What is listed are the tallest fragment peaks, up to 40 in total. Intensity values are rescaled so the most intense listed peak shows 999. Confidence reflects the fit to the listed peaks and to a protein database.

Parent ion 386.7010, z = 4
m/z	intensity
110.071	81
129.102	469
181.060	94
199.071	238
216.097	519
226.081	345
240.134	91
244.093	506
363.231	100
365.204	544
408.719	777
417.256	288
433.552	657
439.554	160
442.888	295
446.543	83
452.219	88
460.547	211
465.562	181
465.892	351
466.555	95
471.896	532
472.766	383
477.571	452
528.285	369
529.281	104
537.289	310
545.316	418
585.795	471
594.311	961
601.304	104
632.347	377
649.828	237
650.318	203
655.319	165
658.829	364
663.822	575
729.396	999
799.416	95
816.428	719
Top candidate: INENEKSPSQNRK (prob. 99%)
Modified residues: none
Calculated monoisotopic mass: 1542.7750 Da
Bond coverage: 11 of 12
Source protein: Fizzy-related protein homolog (FZR1, Q9UM11)
Organism: Homo sapiens
Neutral mass: 1542.775 Da
Peak assignments: y1-H2O = 129.102; SQ internal = 216.097; NE-H2O internal = 226.081; NE internal = 244.093; y6^2+ = 365.204; y7^2+ = 408.719; y3 = 417.256; y11^3+ = 439.554; b12^3+ = 466.555; y8^2+ = 472.766; y12^3+ = 477.571; y4-NH3 = 528.285; y9^2+ = 537.289; y4 = 545.316; y10-NH3^2+ = 585.795; y10^2+ = 594.311; y5 = 632.347; y11-H2O^2+ = 649.828; y11-NH3^2+ = 650.318; y11^2+ = 658.829; y6 = 729.396; y7-NH3 = 799.416; y7 = 816.428

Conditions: The sample comes from Homo sapiens. Protease for the digest: trypsin. Fragmented by HCD.